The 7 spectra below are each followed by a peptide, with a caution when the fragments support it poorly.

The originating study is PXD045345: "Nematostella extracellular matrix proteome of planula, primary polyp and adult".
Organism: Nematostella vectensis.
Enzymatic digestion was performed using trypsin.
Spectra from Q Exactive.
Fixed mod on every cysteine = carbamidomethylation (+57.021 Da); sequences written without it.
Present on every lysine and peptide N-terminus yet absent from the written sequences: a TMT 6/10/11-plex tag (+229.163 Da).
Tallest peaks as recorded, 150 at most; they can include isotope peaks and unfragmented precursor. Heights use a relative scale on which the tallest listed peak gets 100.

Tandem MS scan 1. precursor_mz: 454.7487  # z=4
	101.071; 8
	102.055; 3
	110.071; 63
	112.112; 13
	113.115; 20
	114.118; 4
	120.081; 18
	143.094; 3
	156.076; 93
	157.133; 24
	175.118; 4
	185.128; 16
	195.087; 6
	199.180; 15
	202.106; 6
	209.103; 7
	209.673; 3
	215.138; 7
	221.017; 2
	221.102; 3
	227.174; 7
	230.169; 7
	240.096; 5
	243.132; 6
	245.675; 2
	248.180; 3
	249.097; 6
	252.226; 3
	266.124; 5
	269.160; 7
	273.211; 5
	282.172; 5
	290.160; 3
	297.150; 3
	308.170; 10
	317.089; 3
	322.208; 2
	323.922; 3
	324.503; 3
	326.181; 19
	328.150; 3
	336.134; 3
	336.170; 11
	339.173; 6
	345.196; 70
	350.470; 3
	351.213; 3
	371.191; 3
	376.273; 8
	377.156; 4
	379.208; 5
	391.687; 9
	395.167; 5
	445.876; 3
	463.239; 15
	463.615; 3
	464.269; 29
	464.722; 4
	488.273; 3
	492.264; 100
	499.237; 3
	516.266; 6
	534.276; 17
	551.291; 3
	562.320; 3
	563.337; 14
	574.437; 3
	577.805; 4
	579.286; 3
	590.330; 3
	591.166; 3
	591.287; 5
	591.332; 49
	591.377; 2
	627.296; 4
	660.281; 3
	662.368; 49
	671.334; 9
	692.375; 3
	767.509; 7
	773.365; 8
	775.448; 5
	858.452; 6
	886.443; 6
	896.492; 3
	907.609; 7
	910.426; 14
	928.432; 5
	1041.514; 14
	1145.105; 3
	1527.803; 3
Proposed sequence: DFVALLQ[Deamidated]QHAHGLH (prob. 0.75); alternatively DFVALLQQ[Deamidated]HAHGLH (prob. 0.25)
Localization is not certain.
Protein match: Uncharacterized protein (NEMVEDRAFT_v1g241481, A7RY46); Residues: 260-273
Fragment assignments (top candidate): immonium Q = 101.071 | immonium H = 110.071 | immonium F = 120.081 | y1 = 156.076 | AL-CO internal = 157.133 | AL internal = 185.128 | HG internal = 195.087 | LL-CO internal = 199.180 | HA internal = 209.103 | LQ[Deamidated]-CO internal = 215.138 | LL internal = 227.174 | intact tag = 230.169 | LQ[Deamidated] internal = 243.132 | QH internal = 266.124 | y2 = 269.160 | y3-H2O = 308.170 | y3 = 326.181 | y6 2+ = 336.170 | b1 = 345.196 | LQ[Deamidated]Q internal = 371.191 | AHGL internal = 379.208 | y7-NH3 2+ = 391.687 | Q[Deamidated]QH internal = 395.167 | y4 = 463.239 | a2 = 464.269 | y8 2+ = 464.722 | b2 = 492.264 | y5 = 534.276 | a3 = 563.337 | y10 2+ = 577.805 | b3 = 591.332 | b4 = 662.368 | y6 = 671.334 | b5 = 775.448 | y8 = 928.432 | y9 = 1041.514

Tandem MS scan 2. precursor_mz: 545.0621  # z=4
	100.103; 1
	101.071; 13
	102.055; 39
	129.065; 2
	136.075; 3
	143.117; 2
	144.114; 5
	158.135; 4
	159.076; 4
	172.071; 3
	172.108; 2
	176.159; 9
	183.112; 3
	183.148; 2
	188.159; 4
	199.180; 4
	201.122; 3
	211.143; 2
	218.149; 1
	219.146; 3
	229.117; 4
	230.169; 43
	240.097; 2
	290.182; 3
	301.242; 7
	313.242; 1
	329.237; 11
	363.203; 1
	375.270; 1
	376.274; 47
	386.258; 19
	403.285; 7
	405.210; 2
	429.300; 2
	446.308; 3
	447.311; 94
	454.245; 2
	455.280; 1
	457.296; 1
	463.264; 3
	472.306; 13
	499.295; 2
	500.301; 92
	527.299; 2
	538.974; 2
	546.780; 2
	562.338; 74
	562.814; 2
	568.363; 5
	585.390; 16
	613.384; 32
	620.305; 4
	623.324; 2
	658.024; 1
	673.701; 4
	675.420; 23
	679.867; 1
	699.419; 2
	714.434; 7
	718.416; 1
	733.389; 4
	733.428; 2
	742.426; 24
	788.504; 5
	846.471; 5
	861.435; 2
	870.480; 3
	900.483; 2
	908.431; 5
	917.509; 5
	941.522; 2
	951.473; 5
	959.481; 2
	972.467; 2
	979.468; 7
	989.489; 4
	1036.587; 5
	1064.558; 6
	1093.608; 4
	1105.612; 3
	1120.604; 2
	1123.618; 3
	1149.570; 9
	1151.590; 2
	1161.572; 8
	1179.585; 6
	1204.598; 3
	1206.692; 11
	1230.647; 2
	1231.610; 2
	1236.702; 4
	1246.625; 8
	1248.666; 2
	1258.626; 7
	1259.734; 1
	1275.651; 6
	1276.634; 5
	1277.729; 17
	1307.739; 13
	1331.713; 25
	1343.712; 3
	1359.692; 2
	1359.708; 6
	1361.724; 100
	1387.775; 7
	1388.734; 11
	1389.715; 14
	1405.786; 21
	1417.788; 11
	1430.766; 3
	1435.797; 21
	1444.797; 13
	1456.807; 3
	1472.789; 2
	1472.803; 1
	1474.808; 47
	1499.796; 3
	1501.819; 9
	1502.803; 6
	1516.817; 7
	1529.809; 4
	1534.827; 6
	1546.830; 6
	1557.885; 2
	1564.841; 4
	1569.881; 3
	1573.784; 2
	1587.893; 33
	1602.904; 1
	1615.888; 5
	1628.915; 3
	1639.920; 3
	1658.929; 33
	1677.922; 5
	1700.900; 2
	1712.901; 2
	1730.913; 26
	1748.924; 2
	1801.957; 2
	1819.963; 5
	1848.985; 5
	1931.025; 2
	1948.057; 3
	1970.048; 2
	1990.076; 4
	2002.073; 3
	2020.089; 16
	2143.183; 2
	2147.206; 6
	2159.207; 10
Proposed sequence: no confident match

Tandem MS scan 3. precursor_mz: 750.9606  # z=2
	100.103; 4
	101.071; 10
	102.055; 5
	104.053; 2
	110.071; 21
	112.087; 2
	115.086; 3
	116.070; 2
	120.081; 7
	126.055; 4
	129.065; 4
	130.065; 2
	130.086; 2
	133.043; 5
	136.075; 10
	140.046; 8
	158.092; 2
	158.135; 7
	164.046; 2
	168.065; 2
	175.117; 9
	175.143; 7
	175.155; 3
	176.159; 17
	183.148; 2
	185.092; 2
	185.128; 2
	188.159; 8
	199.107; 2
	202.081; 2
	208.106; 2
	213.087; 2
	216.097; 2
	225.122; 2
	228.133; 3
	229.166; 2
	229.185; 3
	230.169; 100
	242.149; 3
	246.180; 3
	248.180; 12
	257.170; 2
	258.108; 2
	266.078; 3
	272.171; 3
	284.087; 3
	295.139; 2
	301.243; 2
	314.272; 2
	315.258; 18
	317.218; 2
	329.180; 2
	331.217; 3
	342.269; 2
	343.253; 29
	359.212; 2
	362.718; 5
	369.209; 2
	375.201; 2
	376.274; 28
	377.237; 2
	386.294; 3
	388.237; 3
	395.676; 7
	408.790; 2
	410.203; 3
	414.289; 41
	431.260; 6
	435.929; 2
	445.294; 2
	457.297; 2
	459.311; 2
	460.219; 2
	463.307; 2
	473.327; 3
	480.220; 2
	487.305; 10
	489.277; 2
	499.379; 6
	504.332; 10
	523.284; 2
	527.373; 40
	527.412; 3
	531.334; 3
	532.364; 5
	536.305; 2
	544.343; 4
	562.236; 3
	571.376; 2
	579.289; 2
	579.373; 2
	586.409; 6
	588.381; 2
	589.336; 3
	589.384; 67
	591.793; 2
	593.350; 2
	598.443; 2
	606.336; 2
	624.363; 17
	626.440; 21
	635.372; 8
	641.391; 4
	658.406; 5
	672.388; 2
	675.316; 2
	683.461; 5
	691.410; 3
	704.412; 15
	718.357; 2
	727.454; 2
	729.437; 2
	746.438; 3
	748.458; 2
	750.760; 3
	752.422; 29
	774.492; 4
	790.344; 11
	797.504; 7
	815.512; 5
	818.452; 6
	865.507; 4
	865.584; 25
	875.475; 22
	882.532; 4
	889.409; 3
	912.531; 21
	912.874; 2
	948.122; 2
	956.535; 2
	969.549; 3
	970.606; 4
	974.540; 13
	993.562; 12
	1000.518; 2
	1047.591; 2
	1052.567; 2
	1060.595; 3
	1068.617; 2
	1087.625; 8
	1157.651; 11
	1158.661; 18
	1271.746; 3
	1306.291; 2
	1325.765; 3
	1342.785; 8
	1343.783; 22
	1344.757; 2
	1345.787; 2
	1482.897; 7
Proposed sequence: IALVGNN[Deamidated]GVGK (prob. 0.99)
Modifications: deamidation on N7; Protein match: ATP-binding cassette sub-family F member 1 (NEMVEDRAFT_v1g172449, A7SNE4); Residues: 378-388
Fragment assignments: AL internal = 185.128 | intact tag = 230.169 | a1 = 315.258 | b1 = 343.253 | y1 = 376.274 | a2 = 386.294 | b2 = 414.289 | a3 = 499.379 | b3 = 527.373 | y3 = 532.364 | y4-H2O = 571.376 | y4 = 589.384 | a4 = 598.443 | b4 = 626.440 | b5 = 683.461 | y5 = 704.412 | b6 = 797.504 | y6 = 818.452 | y7 = 875.475 | b7 = 912.531 | b8 = 969.549 | y8 = 974.540 | b9 = 1068.617 | y9 = 1087.625 | y10 = 1158.661

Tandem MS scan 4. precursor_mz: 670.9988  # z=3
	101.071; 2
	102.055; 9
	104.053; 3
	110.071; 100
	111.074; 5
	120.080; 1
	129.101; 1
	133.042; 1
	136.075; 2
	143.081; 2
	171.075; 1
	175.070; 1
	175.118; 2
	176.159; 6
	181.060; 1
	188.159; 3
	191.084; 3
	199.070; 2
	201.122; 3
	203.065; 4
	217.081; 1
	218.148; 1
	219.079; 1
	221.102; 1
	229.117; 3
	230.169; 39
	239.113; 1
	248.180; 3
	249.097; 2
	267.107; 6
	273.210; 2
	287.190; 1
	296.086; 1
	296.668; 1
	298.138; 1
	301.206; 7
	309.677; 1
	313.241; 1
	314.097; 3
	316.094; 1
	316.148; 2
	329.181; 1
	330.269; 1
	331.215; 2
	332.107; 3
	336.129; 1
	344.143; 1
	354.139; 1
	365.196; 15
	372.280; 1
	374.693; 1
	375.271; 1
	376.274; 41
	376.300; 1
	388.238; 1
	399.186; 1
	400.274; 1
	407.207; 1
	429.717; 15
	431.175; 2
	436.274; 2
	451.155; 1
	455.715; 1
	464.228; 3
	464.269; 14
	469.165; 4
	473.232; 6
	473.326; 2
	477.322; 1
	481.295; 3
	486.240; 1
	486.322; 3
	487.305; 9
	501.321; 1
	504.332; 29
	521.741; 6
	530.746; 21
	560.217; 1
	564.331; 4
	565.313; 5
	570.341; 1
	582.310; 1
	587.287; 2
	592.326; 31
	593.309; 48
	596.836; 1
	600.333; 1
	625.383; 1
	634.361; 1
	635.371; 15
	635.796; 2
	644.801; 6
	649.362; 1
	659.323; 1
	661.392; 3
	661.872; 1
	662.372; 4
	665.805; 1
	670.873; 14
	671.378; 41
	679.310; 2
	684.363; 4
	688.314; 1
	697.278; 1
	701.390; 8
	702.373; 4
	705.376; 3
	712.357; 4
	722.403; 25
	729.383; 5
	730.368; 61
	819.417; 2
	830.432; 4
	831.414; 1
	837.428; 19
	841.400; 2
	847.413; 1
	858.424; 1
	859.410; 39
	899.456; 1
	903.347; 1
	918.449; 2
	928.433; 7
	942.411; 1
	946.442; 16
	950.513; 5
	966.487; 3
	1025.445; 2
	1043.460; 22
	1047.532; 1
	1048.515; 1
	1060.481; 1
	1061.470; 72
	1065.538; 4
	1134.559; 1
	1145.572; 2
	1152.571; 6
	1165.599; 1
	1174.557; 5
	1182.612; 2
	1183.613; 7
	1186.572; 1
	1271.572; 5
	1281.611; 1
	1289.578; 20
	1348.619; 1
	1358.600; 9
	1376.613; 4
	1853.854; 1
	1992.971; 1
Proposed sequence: AYQ[Deamidated]HESDLDSMQK (prob. 0.98)
Modifications: deamidation on Q3; Protein match: Tropomyosin (NEMVEDRAFT_v1g109978, A7S9G3); Residues: 36-48
Fragment assignments: immonium Q = 101.071 | immonium E = 102.055 | immonium M = 104.053 | immonium H = 110.071 | immonium H 13C = 111.074 | immonium Y = 136.075 | SD-CO internal = 175.070 | SM-CO internal = 191.084 | ES-H2O internal = 199.070 | DL-CO internal = 201.122 | SD internal = 203.065 | ES internal = 217.081 | SM internal = 219.079 | DL internal = 229.117 | intact tag = 230.169 | Q[Deamidated]H-CO internal = 239.113 | Q[Deamidated]H internal = 267.107 | a1 = 273.210 | SDL-H2O internal = 298.138 | b1 = 301.206 | y3-NH3 2+ = 309.677 | ESD-H2O internal = 314.097 | SDL internal = 316.148 | ESD internal = 332.107 | HES-H2O internal = 336.129 | DLD internal = 344.143 | HES internal = 354.139 | y1 = 376.274 | SDLD internal = 431.175 | a2 = 436.274 | b2 = 464.269 | HESD internal = 469.165 | y2-H2O = 486.322 | y2-NH3 = 487.305 | y2 = 504.332 | a3 = 565.313 | b3 = 593.309 | y3 = 635.371 | a4 = 702.373 | y4-NH3 = 705.376 | b4-H2O = 712.357 | y4 = 722.403 | b4 = 730.368 | y5-H2O = 819.417 | a5 = 831.414 | y5 = 837.428 | b5-H2O = 841.400 | b5 = 859.410 | a6 = 918.449 | b6-H2O = 928.433 | b6 = 946.442 | y6 = 950.513 | b7-H2O = 1043.460 | y7-H2O = 1047.532 | y7-NH3 = 1048.515 | b7 = 1061.470 | y7 = 1065.538 | y8-H2O = 1134.559 | y8 = 1152.571 | b8 = 1174.557 | b9-H2O = 1271.572 | y9 = 1281.611 | b9 = 1289.578 | a10 = 1348.619 | b10-H2O = 1358.600 | b10 = 1376.613

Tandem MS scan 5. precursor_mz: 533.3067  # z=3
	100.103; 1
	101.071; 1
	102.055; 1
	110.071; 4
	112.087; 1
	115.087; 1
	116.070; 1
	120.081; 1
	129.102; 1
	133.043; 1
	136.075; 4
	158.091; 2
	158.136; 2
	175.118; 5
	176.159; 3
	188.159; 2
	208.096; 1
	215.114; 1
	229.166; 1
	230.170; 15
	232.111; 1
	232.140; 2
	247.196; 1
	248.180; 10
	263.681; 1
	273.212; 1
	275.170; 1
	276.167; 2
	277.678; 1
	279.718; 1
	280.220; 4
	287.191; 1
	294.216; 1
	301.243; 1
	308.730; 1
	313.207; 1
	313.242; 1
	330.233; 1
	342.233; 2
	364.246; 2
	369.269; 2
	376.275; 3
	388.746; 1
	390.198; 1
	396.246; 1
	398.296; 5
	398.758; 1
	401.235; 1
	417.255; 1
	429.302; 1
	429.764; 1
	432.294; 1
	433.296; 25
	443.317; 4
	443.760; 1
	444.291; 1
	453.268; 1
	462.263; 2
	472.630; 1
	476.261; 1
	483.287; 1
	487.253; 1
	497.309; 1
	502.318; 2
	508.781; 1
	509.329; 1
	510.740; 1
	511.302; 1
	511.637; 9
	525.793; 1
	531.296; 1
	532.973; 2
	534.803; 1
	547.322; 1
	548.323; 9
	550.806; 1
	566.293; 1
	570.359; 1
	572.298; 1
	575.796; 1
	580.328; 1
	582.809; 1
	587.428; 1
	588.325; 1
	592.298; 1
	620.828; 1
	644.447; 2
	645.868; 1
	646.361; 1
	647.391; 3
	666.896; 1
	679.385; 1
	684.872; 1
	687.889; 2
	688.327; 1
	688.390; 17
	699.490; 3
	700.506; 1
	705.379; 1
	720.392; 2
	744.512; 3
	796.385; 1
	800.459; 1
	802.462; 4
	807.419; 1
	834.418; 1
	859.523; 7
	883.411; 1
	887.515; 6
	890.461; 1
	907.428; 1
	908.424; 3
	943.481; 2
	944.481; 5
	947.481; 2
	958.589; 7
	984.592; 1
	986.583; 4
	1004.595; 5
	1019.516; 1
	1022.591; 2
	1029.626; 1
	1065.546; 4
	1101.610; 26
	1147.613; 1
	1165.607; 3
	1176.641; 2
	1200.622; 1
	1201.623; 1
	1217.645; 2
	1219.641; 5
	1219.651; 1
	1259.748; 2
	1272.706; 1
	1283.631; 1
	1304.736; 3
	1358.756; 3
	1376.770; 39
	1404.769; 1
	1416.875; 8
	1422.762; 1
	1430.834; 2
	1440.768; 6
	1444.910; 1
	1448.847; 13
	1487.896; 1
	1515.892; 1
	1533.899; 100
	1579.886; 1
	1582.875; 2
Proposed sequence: KGM[Oxidation]CVN[Deamidated]GK (prob. 0.90)
Modifications: oxidation on M3 and deamidation on N6; Protein match: Uncharacterized protein (NEMVEDRAFT_v1g11770, A7SBY8); Residues: 362-369
Fragment assignments: immonium C(cam) = 133.043 | intact tag = 230.170 | b1 2+ = 294.216 | y1 = 376.275 | b3 2+ = 396.246 | y2 = 433.296 | b4 2+ = 476.261 | b5 2+ = 525.793 | y3-NH3 = 531.296 | y3 = 548.323 | b1 = 587.428 | b2 = 644.447 | y4 = 647.391 | y5 = 807.419 | b4-CH4SO = 887.515 | y6-CH4SO = 890.461 | y7-CH4SO = 947.481 | b5-CH4SO = 986.583 | b6-CH4SO = 1101.610 | b6 = 1165.607

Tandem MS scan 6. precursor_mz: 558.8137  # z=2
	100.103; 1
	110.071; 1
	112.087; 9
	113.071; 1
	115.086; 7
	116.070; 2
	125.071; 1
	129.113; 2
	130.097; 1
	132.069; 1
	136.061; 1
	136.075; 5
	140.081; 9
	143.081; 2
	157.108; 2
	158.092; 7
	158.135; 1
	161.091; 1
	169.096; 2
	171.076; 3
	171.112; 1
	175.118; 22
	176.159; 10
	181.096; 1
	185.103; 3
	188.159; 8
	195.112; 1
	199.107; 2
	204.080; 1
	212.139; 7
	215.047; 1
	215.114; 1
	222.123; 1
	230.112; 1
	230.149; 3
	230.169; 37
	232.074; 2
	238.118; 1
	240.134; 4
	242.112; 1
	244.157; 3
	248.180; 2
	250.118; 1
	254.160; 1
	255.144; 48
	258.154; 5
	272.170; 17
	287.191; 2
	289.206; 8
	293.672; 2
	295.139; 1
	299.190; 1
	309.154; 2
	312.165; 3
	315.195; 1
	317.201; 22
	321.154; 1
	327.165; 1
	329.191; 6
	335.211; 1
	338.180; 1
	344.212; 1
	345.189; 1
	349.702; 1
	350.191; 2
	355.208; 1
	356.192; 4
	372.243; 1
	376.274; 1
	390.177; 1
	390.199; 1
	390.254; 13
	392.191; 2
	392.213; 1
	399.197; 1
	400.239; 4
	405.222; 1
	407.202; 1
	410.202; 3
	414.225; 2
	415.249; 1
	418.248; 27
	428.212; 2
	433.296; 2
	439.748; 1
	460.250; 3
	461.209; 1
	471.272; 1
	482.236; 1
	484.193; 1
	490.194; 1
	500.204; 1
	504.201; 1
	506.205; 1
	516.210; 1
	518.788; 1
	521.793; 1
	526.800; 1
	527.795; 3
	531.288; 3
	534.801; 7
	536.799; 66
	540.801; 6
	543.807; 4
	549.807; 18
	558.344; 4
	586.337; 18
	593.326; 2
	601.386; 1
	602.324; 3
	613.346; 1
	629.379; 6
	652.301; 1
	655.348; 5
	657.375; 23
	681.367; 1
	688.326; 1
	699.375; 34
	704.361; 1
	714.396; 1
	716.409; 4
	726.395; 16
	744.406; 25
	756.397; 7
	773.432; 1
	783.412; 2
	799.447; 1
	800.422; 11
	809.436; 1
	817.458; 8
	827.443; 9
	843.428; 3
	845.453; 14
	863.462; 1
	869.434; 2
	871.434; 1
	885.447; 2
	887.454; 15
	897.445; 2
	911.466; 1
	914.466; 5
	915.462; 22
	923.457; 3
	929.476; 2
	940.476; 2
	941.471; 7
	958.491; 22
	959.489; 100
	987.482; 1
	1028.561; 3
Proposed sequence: STPAASTPR (prob. 0.99)
Modifications: only the fixed ones; Protein match: UV excision repair protein RAD23 (NEMVEDRAFT_v1g246958, A7SRL4); Residues: 138-146
Fragment assignments: immonium R-NH3 = 112.087 | AA-CO internal = 115.086 | immonium R = 129.113 | AA internal = 143.081 | y1-H2O = 157.108 | y1-NH3 = 158.092 | PA internal = 169.096 | TP-CO internal = 171.112 | y1 = 175.118 | TP-H2O internal = 181.096 | TP internal = 199.107 | AAS internal = 230.112 | intact tag = 230.169 | PAA internal = 240.134 | y2-H2O = 254.160 | y2-NH3 = 255.144 | y2 = 272.170 | a1 = 289.206 | b1 = 317.201 | PAAS internal = 327.165 | y7 2+ = 350.191 | y3-H2O = 355.208 | y3-NH3 = 356.192 | a2 = 390.254 | b2-H2O = 400.239 | b2 = 418.248 | PAAST internal = 428.212 | y4 = 460.250 | y5 = 531.288 | p-H2O 2+ = 549.807 | a4 = 558.344 | b4 = 586.337 | y6 = 602.324 | a5 = 629.379 | b5 = 657.375 | y7-H2O = 681.367 | y7 = 699.375 | a6 = 716.409 | b6-H2O = 726.395 | b6 = 744.406 | y8 = 800.422 | a7 = 817.458 | b7-H2O = 827.443 | b7 = 845.453

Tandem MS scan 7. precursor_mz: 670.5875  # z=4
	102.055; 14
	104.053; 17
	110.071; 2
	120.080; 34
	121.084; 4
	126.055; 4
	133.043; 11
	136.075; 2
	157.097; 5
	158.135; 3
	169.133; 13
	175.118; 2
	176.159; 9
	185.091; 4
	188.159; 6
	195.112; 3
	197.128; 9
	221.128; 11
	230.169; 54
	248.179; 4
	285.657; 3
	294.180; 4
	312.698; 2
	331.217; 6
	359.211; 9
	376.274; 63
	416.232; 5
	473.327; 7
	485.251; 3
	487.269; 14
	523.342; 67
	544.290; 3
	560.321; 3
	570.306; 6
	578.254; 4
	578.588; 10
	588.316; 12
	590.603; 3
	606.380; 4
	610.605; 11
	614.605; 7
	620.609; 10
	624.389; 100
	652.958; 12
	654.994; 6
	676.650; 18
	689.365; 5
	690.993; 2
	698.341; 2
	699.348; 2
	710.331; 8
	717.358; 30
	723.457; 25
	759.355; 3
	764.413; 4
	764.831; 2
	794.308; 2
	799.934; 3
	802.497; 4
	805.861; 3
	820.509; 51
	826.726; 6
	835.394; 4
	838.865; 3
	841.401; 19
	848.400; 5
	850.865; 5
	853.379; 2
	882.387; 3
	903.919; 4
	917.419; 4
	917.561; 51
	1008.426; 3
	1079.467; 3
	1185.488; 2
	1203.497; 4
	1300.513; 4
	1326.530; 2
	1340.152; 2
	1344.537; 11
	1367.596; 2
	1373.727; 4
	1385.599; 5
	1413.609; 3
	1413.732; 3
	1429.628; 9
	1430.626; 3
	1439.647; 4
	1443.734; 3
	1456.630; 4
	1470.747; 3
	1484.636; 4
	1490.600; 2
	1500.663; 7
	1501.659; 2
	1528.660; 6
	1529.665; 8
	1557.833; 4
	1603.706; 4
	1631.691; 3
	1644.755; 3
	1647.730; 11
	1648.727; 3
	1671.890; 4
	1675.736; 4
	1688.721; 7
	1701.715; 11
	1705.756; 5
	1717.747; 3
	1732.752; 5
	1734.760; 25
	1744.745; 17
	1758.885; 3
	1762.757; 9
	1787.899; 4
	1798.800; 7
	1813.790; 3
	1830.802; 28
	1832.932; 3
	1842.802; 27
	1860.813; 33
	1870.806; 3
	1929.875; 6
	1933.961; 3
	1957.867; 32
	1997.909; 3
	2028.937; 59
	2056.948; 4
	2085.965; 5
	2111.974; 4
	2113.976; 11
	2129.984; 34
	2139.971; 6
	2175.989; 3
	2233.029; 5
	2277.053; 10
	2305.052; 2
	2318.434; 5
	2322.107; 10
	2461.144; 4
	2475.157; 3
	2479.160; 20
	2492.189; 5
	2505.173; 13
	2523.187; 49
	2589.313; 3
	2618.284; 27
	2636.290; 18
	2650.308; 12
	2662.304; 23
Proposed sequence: unassigned